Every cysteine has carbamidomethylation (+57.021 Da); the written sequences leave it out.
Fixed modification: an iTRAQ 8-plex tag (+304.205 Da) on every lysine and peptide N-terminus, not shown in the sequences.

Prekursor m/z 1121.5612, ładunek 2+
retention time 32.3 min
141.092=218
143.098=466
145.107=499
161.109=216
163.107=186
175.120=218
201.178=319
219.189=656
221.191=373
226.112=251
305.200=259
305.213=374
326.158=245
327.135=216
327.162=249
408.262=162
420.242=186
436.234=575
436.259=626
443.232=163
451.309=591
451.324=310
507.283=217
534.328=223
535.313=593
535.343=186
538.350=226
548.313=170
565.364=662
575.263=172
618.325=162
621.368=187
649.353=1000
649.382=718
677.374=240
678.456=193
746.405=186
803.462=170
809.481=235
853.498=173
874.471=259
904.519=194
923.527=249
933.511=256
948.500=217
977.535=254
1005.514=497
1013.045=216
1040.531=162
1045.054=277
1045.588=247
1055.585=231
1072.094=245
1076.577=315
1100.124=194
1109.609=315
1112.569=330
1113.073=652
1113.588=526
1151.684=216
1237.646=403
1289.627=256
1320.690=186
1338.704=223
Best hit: MVNPQMGAWNMINK (99%)
Mods: only the fixed ones
Matched intensity: 36%
Backbone bonds with an ion: 12 of 13
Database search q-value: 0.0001
Precursor neutral mass: 2241.108 Da
Order not fixed by the main ion series: G7-A8
Assigned peaks: 305.213 = cleaved tag; 408.262 = a1; 436.259 = b1; 451.324 = y1; 535.313 = b2; 565.364 = y2; 621.368 = a3; 649.353 = b3; 678.456 = y3; 746.405 = b4; 809.481 = y4; 874.471 = b5; 923.527 = y5; 1005.514 = b6; 1109.609 = y6; 1112.569 = prec-H2O^2; 1113.073 = prec-NH3^2; 1237.646 = y8

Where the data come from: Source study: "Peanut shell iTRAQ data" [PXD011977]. Sample from Arachis hypogaea. The digestion used trypsin. MS instrument: TripleTOF 5600.